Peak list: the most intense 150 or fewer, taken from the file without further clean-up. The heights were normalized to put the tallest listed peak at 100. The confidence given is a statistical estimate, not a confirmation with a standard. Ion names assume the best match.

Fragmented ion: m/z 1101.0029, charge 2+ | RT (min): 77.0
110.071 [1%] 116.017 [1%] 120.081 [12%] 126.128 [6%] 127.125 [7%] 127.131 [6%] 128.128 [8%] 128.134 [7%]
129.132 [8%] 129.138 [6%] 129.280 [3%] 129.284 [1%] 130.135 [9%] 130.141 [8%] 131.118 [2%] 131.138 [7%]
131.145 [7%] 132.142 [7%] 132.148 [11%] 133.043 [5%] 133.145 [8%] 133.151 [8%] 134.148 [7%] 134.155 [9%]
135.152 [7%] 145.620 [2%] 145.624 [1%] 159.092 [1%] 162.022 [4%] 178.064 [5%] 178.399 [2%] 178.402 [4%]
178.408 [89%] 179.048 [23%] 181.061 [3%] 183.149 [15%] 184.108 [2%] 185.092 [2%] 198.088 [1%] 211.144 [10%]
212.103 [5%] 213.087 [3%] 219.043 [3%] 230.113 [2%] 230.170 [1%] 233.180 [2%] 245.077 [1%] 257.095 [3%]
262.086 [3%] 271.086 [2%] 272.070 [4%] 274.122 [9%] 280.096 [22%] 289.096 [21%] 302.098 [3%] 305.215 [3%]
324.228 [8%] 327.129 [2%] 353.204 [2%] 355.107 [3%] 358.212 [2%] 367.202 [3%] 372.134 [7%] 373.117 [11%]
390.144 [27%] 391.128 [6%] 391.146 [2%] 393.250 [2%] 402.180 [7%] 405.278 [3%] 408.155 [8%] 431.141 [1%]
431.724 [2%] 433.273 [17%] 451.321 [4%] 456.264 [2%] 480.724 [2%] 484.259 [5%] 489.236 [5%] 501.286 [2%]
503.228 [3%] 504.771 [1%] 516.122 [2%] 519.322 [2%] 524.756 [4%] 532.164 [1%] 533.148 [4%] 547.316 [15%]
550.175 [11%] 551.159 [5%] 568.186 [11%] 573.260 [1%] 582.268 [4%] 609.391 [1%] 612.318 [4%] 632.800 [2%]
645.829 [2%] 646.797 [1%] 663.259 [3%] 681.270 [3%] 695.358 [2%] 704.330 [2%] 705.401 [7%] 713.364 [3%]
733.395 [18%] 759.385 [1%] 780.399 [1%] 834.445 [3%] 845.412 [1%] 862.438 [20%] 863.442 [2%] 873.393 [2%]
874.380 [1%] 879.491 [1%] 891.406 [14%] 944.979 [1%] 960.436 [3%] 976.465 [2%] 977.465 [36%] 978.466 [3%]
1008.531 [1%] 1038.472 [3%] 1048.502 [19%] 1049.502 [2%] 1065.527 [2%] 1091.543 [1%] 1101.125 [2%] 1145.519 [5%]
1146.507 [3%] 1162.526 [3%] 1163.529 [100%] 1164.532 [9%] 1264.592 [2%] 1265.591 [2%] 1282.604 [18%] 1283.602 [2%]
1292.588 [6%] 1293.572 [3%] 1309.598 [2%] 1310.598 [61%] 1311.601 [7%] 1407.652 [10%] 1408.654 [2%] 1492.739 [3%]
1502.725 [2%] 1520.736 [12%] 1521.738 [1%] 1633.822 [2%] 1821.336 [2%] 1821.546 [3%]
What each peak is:
120.08 immonium F
126.13 reporter ion
127.13 reporter ion
127.13 reporter ion
128.13 reporter ion
128.13 reporter ion
129.13 reporter ion
129.14 reporter ion
130.14 reporter ion
130.14 reporter ion
131.14 reporter ion
131.15 reporter ion
132.14 reporter ion
132.15 reporter ion
133.04 immonium C(cam)
133.15 reporter ion
133.15 reporter ion
134.15 reporter ion
134.16 reporter ion
135.15 reporter ion
159.09 immonium W
179.05 y1
183.15 internal PI-28
211.14 internal PI
212.10 internal QT-18
230.11 internal QT
245.08 internal ED
262.09 y2-18
274.12 internal LC[+57.0215]
280.10 y2
289.10 internal C[+57.0215]Q
302.10 internal DAD
305.22 tag ion
324.23 internal PIL
358.21 internal FPI
390.14 y3-18
391.13 y3-17
391.15 y3-18 iso1
402.18 internal LC[+57.0215]Q
405.28 a1
408.16 y3
431.14 internal EDAD
433.27 b1
484.26 internal PILC[+57.0215]
503.23 internal LC[+57.0215]QT
519.32 a2
547.32 b2
550.18 y4-18
551.16 y4-17
568.19 y4
612.32 internal PILC[+57.0215]Q
663.26 y5-18
681.27 y5
705.40 a3
713.36 internal PILC[+57.0215]QT
733.40 b3
834.45 a4
845.41 b4-17
862.44 b4
863.44 b4 iso1
873.39 y7-18
874.38 y7-17
891.41 y7
960.44 b5-17
977.47 b5
978.47 b5 iso1
1038.47 y8
1048.50 b6
1049.50 b6 iso1
1145.52 b7-18
1146.51 b7-17
1163.53 b7
1164.53 b7 iso1
1282.60 a8
1283.60 a8 iso1
1292.59 b8-18
1293.57 b8-17
1310.60 b8
1311.60 b8 iso1
1407.65 b9
1408.65 b9 iso1
1492.74 a10
1502.73 b10-18
1520.74 b10
1521.74 b10 iso1
1633.82 b11
Proposed sequence: [+304.2071]-QNWEDADFPILC[+57.0215]QTC[+57.0215]
How sure: firm
Lower-ranked matches: n/a
Modified residues: a TMTpro tag on the N-terminus, carbamidomethylation on C12 and carbamidomethylation on C15
Formula: C89[13C]7H142N22[15N]2O31S2
Calculated mass: 2199.9890 Da
Intensity explained: 77%
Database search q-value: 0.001
From protein: Pre-mRNA-splicing factor RBM22 (RBM22, Q9NW64)
Precursor neutral mass: 2199.991 Da
Peptide ends: one end was not made by the enzyme
Stretches of unproven order: none

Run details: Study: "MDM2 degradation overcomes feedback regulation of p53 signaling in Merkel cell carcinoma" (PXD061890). The sample was prepared from Homo sapiens. The digest was prepared with trypsin. For these measurements the instrument was Orbitrap Fusion Lumos and fragmentation was done by HCD.